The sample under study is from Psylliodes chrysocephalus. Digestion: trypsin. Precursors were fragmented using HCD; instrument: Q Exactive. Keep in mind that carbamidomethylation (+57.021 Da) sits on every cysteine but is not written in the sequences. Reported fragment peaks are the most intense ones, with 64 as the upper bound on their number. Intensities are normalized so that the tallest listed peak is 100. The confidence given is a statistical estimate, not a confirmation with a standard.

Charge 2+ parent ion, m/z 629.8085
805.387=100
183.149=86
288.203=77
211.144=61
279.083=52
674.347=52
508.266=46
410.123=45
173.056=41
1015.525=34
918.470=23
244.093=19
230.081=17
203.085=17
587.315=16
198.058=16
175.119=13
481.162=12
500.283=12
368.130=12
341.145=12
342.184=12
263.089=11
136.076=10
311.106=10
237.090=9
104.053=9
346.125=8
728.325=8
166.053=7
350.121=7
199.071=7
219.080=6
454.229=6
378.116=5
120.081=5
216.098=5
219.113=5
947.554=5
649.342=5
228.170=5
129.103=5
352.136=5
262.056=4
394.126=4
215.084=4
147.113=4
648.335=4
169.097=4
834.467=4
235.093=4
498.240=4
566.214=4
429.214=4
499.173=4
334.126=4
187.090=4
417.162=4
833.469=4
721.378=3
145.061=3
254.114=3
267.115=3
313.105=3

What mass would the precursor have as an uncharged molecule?
A neutral mass of 1257.602 Da follows from (m/z − 1.00728) × 2.

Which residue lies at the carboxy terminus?
Arginine, symbol R.

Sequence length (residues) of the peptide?
The peptide is 12 residues long.

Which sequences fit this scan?
DGAPIMSSPDIR
Confidence in the match: 99%

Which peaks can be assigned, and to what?
104.053 (M immonium) | 145.061 (a2) | 169.097 (int. AP) | 173.056 (b2) | 175.119 (y1) | 183.149 (int. PI-CO) | 211.144 (int. PI) | 216.098 (a3) | 219.080 (int. MS) | 244.093 (b3) | 288.203 (y2) | 341.145 (b4) | 342.184 (int. PIM) | 429.214 (int. PIMS) | 454.229 (b5) | 500.283 (y4) | 508.266 (y9++) | 587.315 (y5) | 674.347 (y6) | 805.387 (y7) | 918.470 (y8) | 1015.525 (y9)

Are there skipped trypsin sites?
No missed sites.

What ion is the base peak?
m/z 805.387 is labelled y7, which refers to the last 7 residues (MSSPDIR), charge 1+.

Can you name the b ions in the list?
b2, b3, b4 and b5.